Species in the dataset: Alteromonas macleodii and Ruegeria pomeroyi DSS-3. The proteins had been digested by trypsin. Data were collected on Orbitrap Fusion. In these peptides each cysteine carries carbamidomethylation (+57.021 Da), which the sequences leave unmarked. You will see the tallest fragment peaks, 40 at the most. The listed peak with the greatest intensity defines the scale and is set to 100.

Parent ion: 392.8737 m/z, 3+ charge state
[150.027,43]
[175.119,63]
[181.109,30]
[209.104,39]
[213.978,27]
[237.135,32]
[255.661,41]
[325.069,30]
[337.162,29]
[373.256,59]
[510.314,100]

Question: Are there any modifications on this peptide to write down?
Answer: Negative.

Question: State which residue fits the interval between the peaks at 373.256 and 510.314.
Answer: Taking the difference yields 137.058, in agreement with histidine (H), residue mass 137.059.

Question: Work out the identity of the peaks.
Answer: 175.12 y(1) +R; 373.26 y(3) +VV; 510.31 y(4) +H; 255.66 y(4)++; 209.10 b(2) +HA; 337.16 b(3) +Q; 181.11 a(2); 237.14 int VH

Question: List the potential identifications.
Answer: HAQCAVHVVR (firm, 99%)

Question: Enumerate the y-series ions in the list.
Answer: y1, y3 and y4.

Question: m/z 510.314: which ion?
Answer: The signal at m/z 510.314 is annotated y(4): the last 4 residues (HVVR), charge 1+.

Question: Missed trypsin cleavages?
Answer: The peptide contains none.

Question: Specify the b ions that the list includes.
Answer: b2 and b3.